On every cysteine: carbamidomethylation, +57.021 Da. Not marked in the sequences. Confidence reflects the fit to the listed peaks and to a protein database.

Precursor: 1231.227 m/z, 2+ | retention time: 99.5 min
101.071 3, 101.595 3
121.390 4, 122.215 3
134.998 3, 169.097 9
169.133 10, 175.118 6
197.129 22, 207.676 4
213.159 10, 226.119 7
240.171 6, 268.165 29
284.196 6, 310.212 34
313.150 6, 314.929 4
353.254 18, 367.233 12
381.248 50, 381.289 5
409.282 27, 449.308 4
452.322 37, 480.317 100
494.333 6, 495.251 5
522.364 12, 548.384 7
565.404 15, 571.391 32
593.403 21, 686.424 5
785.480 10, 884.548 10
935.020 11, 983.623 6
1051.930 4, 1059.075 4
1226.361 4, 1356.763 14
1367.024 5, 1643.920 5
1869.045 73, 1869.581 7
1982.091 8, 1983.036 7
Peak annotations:
175.118 → y1 +R
571.391 → y5
686.424 → y6 +D
785.480 → y7 +V
884.548 → y8 +V
983.623 → y9 +V
1356.763 → y13
1643.920 → y16 +SSI
1869.045 → y18 +PQ
935.020 → y18^2+
1982.091 → y19 +I
169.097 → b2 +AP
268.165 → b3 +V
381.248 → b4 +I
480.317 → b5 +V
593.403 → b6 +I
240.171 → a3
353.254 → a4
452.322 → a5
565.404 → a6
169.133 → int PV-CO
197.129 → int PV
213.159 → int VI
226.119 → int PQ
284.196 → int LGL
310.212 → int PVI
313.150 → int PQS
409.282 → int PVIV
522.364 → int PVIVI
101.071 → Imm-Q
Shortlist:
* APVIVIPQSSISTNAVVVDLGLIR [0.99]
PTMs: none
Chemical formula: C111H193N29O33
Species: Homo sapiens
Measured neutral mass: 2460.439 Da
Residues whose order the peaks leave open: A1-P2, P7-Q8, S9-I11, S12-A15, L20-I23

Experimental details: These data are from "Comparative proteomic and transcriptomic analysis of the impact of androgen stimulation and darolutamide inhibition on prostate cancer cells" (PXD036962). Taxonomy: Homo sapiens. Sample details: strain: VCaP; material: prostate cancer cell line. Cleavage enzyme: trypsin. MS2 spectra: HCD, acquired on Q Exactive Plus.